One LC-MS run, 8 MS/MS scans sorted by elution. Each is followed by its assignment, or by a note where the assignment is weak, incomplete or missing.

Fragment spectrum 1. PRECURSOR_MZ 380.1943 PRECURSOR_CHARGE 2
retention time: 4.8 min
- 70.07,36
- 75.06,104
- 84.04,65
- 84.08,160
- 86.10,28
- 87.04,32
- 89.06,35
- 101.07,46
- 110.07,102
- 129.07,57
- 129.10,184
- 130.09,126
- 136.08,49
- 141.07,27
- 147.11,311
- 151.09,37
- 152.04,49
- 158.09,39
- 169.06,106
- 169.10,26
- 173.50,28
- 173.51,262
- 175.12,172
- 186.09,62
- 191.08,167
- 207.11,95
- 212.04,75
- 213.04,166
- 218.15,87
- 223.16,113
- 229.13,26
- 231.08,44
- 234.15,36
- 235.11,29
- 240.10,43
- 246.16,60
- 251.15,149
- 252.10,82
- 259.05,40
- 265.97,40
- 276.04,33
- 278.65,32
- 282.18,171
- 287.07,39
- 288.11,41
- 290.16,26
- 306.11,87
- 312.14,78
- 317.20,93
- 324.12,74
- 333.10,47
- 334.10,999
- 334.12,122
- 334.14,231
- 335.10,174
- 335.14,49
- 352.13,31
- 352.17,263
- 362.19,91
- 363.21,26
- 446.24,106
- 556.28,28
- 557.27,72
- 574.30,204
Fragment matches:
ion	m/z
y5	574.30
y1	175.12
b2-NH3	169.06
y4	446.24
y3	317.20
y5-NH3	557.27
Imm-E-H2O	84.04
b2	186.09
y2	246.16
Imm-Q	101.07
a2	158.09
y5-H2O 2+	278.65
y5-H2O	556.28
y2-NH3	229.13
Proposed peptides:
#1 GQQEAAR: 99%
Modified residues: none; Protein match: Phosphoglycerate mutase 1 (GPM1, P00950); Residues the ladder does not order: G1-Q2

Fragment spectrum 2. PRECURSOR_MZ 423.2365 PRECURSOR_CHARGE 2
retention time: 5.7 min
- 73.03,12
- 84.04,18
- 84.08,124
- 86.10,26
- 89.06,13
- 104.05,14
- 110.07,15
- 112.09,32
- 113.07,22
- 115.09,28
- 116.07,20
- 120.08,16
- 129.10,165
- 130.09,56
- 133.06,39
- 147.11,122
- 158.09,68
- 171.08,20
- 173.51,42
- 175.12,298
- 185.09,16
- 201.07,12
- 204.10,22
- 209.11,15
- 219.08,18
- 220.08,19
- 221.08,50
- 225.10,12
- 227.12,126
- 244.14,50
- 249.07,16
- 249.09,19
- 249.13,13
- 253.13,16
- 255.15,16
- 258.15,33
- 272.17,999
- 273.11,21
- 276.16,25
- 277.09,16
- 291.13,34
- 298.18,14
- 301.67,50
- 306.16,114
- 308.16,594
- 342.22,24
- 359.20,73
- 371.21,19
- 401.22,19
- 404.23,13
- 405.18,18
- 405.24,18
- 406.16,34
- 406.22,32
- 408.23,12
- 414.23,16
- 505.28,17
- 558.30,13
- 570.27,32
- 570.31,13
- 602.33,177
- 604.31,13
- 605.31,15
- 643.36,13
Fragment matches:
ion	m/z
y1	175.12
y5	602.33
b2-NH3	227.12
y1-NH3	158.09
b2	244.14
y5 2+	301.67
Imm-R-NH3	112.09
y6-NH3 2+	371.21
Imm-Q-NH3	84.04
y4	505.28
p-H2O 2+	414.23
y3	404.23
b5	570.31
Proposed peptides:
#1 SRPTQTR: 99%
Modified residues: none; Protein match: Mitochondrial intermembrane space cysteine motif-containing protein MIX17 (MIX17, Q03667); Residues the ladder does not order: S1-R2

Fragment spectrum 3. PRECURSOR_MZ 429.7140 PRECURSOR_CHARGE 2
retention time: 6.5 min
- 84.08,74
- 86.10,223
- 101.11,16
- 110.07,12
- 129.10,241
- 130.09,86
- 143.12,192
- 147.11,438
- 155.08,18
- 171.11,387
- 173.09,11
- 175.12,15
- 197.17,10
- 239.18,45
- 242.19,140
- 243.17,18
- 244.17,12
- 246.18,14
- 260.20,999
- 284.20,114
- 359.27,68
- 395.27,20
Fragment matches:
ion	m/z
y1	147.11
y1-H2O	129.10
y1-NH3	130.09
Imm-K-NH3	84.08
Imm-K	101.11
Imm-H	110.07
a2	173.09
Proposed peptides:
#1 EASGVMHK: 60%

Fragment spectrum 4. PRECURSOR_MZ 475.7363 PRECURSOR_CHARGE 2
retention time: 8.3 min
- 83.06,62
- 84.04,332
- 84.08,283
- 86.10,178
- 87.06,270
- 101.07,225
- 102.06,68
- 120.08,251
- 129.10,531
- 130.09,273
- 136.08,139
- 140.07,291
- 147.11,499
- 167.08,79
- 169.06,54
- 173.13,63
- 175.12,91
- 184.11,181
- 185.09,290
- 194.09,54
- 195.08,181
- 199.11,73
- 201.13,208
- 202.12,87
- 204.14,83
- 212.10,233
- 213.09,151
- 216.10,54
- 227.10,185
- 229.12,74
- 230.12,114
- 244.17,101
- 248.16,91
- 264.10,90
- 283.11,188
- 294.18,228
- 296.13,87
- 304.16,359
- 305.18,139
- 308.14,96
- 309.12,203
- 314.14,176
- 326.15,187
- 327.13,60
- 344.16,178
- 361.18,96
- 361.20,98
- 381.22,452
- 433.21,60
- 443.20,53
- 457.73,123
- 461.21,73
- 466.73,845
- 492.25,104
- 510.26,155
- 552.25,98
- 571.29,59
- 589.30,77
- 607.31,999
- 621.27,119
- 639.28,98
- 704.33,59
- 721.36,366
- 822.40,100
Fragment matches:
ion	m/z
y5	607.31
p-H2O 2+	466.73
y1-H2O	129.10
y1	147.11
y3	381.22
y6	721.36
y5 2+	304.16
Imm-E-H2O	84.04
Imm-K-NH3	84.08
y1-NH3	130.09
Imm-N	87.06
Imm-F	120.08
b2-H2O	212.10
y2	294.18
a1	101.07
b3-H2O	326.15
internal-PE	227.10
b3	344.16
internal-PES	314.14
y4	510.26
b2-NH3	213.09
b2	230.12
y4-H2O	492.25
y7	822.40
b6-H2O	639.28
b5-H2O	552.25
y6 2+	361.18
a2	202.12
internal-PES-H2O	296.13
y5-H2O	589.30
internal-PE-CO	199.11
internal-PESF	461.21
Imm-E	102.06
b3-NH3	327.13
y6-NH3	704.33
internal-TN	216.10
Proposed peptides:
#1 QTNPESFK: 99%
Modified residues: none; Protein match: Mitochondrial GTP/GDP carrier protein 1 (GGC1, P38988); Residues the ladder does not order: none

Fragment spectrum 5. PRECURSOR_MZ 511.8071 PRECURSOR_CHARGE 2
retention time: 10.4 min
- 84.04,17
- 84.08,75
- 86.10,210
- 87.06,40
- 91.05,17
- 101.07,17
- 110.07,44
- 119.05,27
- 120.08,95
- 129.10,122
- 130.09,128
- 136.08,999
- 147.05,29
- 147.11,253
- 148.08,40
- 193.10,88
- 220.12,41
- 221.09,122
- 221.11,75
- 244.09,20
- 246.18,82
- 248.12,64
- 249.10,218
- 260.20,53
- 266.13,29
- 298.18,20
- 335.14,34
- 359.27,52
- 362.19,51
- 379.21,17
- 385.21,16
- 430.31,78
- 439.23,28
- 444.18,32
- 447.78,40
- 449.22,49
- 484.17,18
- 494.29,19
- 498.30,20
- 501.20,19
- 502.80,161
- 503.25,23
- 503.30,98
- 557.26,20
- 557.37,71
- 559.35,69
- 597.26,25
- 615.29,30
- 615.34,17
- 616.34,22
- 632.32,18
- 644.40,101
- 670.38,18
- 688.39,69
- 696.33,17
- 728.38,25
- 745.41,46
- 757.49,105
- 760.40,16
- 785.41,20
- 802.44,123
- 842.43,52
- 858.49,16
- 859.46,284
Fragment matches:
ion	m/z
y1	147.11
b2-NH3	249.10
Imm-L/I	86.10
p-H2O 2+	502.80
y1-NH3	130.09
y1-H2O	129.10
y7	757.49
y6	644.40
p-NH3 2+	503.30
Imm-K-NH3	84.08
y5	557.37
b2-H2O	248.12
y2	260.20
b3-NH3	362.19
b4-NH3	449.22
b7-H2O	745.41
Imm-H	110.07
y8 2+	447.78
b2	266.13
internal-LSP	298.18
b6-H2O	632.32
a1	101.07
Imm-Q-NH3	84.04
b3	379.21
b8-H2O	858.49
internal-LSPS	385.21
Proposed peptides:
#1 QHLSPSLIK: 99%
Modified residues: none; Protein match: Threonine dehydratase, mitochondrial (ILV1, P00927); Residues the ladder does not order: P5-L7
Looks chimeric with: YGNEEALVK, charge 2, m/z 511.77; its peaks: b2 221.09, y2 246.18, b3 335.14, y3 359.27, y4 430.31, y5 559.35, y6 688.39, y7 802.44, y8 859.46

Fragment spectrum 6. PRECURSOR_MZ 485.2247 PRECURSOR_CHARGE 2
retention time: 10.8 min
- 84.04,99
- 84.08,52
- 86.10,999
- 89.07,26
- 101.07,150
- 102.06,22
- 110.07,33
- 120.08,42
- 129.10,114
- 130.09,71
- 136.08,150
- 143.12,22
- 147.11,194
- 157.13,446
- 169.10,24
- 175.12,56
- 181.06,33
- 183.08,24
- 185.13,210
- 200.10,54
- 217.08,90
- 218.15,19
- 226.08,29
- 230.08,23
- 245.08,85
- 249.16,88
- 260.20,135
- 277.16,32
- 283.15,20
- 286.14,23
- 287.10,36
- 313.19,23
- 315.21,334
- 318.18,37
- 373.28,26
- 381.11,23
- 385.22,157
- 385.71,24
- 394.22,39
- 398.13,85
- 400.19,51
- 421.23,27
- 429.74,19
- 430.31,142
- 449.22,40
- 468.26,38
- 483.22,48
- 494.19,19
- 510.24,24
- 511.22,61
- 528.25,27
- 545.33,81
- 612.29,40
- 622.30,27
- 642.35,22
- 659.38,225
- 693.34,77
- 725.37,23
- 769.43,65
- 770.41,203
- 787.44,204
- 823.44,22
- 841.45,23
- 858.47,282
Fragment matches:
ion	m/z
Imm-L/I	86.10
y1	147.11
Imm-Y	136.08
y1-H2O	129.10
Imm-E-H2O	84.04
a2	217.08
b2	245.08
y1-NH3	130.09
Imm-K-NH3	84.08
y5	612.29
y4	449.22
y3	318.18
y6	725.37
Imm-E	102.06
Proposed peptides:
#1 DELYMGNK: 99%
Modified residues: none; Protein match: NAD-dependent malic enzyme, mitochondrial (MAE1, P36013); Residues the ladder does not order: D1-E2, G6-N7

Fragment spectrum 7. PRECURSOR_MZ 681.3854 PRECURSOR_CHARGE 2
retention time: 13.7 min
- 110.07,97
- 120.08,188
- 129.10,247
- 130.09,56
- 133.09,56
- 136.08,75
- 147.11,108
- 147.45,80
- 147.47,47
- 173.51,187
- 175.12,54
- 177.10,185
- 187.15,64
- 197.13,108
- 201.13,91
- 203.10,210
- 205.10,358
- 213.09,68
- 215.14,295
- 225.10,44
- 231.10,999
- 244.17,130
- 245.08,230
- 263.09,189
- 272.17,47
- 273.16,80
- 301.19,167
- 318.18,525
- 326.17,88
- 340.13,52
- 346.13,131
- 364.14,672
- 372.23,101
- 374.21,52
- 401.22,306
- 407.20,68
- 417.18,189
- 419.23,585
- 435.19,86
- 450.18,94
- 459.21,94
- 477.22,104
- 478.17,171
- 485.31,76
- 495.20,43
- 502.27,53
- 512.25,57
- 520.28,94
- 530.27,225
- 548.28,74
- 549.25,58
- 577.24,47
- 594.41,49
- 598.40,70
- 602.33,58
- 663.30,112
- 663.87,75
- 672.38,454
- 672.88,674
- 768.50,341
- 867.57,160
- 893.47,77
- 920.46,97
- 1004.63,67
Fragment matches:
ion	m/z
p-NH3 2+	672.88
p-H2O 2+	672.38
y8	768.50
y1-H2O	129.10
b4-NH3	478.17
y3	301.19
y9	867.57
y2	244.17
y1	147.11
y4	372.23
Imm-H	110.07
y5	485.31
y6	598.40
y10	1004.63
y1-NH3	130.09
b3-H2O	340.13
b5-NH3	577.24
b2-H2O	225.10
b4	495.20
Proposed peptides:
#1 QNDHVGIILAGPK: 99%
Modified residues: none; Protein match: Uncharacterized isomerase YHI9 (YHI9, P38765); Residues the ladder does not order: Q1-D3, G6-I7

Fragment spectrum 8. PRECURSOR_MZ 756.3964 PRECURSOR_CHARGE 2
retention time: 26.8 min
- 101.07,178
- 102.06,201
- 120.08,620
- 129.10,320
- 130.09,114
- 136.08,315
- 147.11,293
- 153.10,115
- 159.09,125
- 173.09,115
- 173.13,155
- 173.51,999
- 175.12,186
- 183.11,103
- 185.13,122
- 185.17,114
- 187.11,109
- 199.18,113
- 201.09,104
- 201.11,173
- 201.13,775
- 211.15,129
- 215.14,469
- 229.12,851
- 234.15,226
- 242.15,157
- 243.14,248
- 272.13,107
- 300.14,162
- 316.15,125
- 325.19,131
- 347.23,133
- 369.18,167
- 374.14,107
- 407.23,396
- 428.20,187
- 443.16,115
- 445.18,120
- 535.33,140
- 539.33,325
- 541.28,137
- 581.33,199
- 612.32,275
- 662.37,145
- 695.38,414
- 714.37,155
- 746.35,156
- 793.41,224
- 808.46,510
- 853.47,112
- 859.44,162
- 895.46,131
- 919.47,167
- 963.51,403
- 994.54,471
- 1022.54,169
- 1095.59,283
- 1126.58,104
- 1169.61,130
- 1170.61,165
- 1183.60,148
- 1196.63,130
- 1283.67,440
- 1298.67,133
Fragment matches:
ion	m/z
b2	229.12
a2	201.13
Imm-F	120.08
y7	808.46
y8	994.54
y11	1283.67
y6	695.38
y1-H2O	129.10
y1	147.11
y9	1095.59
y2	234.15
Imm-E	102.06
y5	581.33
y3	347.23
y10	1196.63
b3	316.15
Imm-W	159.09
y1-NH3	130.09
Proposed peptides:
#1 VESTTWLNSFLSK: 99%
Modified residues: none; Protein match: Tricalbin-3 (TCB3, Q03640); Residues the ladder does not order: V1-E2, S9-F10

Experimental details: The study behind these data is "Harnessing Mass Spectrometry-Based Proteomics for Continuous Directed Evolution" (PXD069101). The sample was sourced from Saccharomyces cerevisiae. The sample: method: nano C18 LC, Orbitrap Fusion DDA, label-free. Digestion of the proteins employed trypsin. Fragmentation used: HCD.